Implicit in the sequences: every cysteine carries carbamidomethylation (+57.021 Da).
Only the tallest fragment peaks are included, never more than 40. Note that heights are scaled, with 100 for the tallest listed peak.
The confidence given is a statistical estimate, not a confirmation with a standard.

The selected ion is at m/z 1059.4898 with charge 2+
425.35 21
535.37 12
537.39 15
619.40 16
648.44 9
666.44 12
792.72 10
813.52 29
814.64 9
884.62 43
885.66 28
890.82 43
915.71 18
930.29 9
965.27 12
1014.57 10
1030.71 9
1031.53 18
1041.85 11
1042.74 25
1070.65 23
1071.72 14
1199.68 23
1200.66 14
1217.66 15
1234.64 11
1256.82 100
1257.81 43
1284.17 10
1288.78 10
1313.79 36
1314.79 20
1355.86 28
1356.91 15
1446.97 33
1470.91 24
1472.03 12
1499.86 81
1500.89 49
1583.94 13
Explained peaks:
ion	m/z
y4	537.39
y5 +E	666.44
y6 +F	813.52
y7 +A	884.62
y8 +W	1070.65
y9 +E	1199.68
y10 +N	1313.79
y11 +W	1499.86
b5	619.40
b9	1234.64
b8-NH3	1031.53
b9-NH3	1217.66
y5-H2O or y10-H2O(2+)	648.44
y6 13C	814.64
y7 13C	885.66
y8 13C	1071.72
y9 13C	1200.66
y10 13C	1314.79
y11 13C	1500.89
Ranked matches: {"YNNNIWNEWAFENYIK": "almost certain, 99%"}
Molecular formula: C100H132N24O28 | Calculated monoisotopic mass: 2116.9643 Da | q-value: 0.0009 | Observed mass: 2116.965 Da | Stretches of unproven order: Y1-I5, N13-K16

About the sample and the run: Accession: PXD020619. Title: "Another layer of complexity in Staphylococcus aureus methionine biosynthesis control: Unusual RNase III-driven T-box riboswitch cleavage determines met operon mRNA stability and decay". The sample was obtained from Staphylococcus aureus subsp. aureus str. Newman. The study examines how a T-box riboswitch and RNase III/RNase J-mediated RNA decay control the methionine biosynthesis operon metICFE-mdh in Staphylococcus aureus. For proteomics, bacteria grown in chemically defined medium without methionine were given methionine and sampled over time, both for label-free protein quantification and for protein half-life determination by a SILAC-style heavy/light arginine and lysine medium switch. Conditions of this sample: strain: Newman; material: cells; medium: chemically defined medium without methionine; treatment: methionine addition after methionine deprivation; dose: 10 mM methionine. Cleaved with trypsin. MS2 resolution: low (0.5 m/z tolerance).